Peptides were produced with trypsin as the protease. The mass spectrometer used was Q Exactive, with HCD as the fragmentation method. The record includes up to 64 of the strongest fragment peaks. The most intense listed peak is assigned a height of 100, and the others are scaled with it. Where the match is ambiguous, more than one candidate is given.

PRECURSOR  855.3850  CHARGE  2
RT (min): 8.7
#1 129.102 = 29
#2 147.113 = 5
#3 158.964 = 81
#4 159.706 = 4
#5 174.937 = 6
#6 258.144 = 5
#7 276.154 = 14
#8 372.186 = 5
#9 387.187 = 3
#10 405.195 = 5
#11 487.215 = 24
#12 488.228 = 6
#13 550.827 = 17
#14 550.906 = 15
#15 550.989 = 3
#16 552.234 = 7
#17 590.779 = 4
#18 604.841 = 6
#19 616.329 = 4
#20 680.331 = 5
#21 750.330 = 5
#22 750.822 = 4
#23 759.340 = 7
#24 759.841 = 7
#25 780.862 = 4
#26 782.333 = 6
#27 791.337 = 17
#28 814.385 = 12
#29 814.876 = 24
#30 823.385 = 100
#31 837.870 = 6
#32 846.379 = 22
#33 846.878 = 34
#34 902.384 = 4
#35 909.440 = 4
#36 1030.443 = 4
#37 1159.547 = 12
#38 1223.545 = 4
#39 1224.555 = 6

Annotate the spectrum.
129.102 -> y1-H2O | 147.113 -> y1 | 258.144 -> y2-H2O | 276.154 -> y2 | 372.186 -> b3 | 387.187 -> y3-H2O | 405.195 -> y3 | 487.215 -> b4 | 552.234 -> y4 | 616.329 -> y5-CH4SO | 680.331 -> y5 | 759.340 -> y13-CH4SO++ | 759.841 -> y13-CH4SO++ iso1 | 782.333 -> b13++ | 791.337 -> y13++ | 823.385 -> parent-CH4SO++ | 846.379 -> parent-H2O++ | 846.878 -> parent-NH3++ | 902.384 -> b8 | 909.440 -> y7 | 1030.443 -> b9 | 1223.545 -> y10

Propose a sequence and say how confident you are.
#1 KNEDNAETQKM[+15.9949]EEK (confidence 99%)

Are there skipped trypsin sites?
Missed sites: 2, after K1 and K10.

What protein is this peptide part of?
DEK domain-containing chromatin-associated protein 3 (DEK3, Q9SUA1), residues 76 to 89; the same sequence is also encoded elsewhere (other genes: 4).